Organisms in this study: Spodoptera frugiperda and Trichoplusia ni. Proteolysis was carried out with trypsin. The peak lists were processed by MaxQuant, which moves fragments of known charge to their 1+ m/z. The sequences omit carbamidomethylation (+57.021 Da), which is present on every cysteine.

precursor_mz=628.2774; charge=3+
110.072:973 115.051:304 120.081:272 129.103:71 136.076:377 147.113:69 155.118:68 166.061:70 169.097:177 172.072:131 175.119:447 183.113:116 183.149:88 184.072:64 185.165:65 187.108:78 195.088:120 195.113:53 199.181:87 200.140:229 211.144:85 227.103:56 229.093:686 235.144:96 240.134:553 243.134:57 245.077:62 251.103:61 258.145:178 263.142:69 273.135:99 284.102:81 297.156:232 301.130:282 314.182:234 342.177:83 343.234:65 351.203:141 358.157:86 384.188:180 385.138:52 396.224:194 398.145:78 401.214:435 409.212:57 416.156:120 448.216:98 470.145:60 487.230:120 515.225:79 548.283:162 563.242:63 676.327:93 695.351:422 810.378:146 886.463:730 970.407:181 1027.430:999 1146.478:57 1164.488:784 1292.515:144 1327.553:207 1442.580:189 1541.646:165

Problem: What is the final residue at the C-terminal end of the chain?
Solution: R = arginine.

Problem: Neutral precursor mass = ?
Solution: 1881.810 Da. Working: subtract the proton mass 1.00728 from the m/z, then multiply by 3.

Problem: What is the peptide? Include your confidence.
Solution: GGNIVDYHGCDFFPER (99%)

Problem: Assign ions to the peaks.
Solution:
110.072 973 imm. H
115.051 304 b2+
120.081 272 imm. F
129.103 71 n/a
136.076 377 imm. Y
147.113 69 n/a
155.118 68 n/a
166.061 70 n/a
169.097 177 n/a
172.072 131 int(GN)
175.119 447 y1+
183.113 116 n/a
183.149 88 n/a
184.072 64 n/a
185.165 65 n/a
187.108 78 n/a
195.088 120 int(HG)
195.113 53 n/a
199.181 87 n/a
200.140 229 n/a
211.144 85 n/a
227.103 56 int(PE)
229.093 686 b3+
235.144 96 n/a
240.134 553 n/a
243.134 57 n/a
245.077 62 n/a
251.103 61 n/a
258.145 178 n/a
263.142 69 n/a
273.135 99 int(YH-CO)
284.102 81 n/a
297.156 232 n/a
301.130 282 int(YH)
314.182 234 a4+
342.177 83 b4+
343.234 65 n/a
351.203 141 n/a
358.157 86 n/a
384.188 180 y3-NH3+
385.138 52 n/a
396.224 194 n/a
398.145 78 n/a
401.214 435 y3+
409.212 57 n/a
416.156 120 int(DYH)
448.216 98 n/a
470.145 60 int(HGCD)
487.230 120 n/a
515.225 79 int(VDYH)
548.283 162 y4+
563.242 63 n/a
676.327 93 n/a
695.351 422 y5+
810.378 146 y6+
886.463 730 n/a
970.407 181 y7+
1027.430 999 y8+
1146.478 57 y9-H2O+
1164.488 784 y9+
1292.515 144 n/a
1327.553 207 y10+
1442.580 189 y11+
1541.646 165 y12+

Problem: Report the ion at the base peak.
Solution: The peak at m/z 1027.430 is the ion y8+, which here means the last 8 residues (GCDFFPER), charge 1+.

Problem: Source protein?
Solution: Adenylate kinase isoenzyme 6 homolog (LOC118272098, A0A9R0D8H6, Spodoptera frugiperda), residues 77 to 92 (shared; other genes: 2).

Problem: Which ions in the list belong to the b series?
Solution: b2, b3 and b4.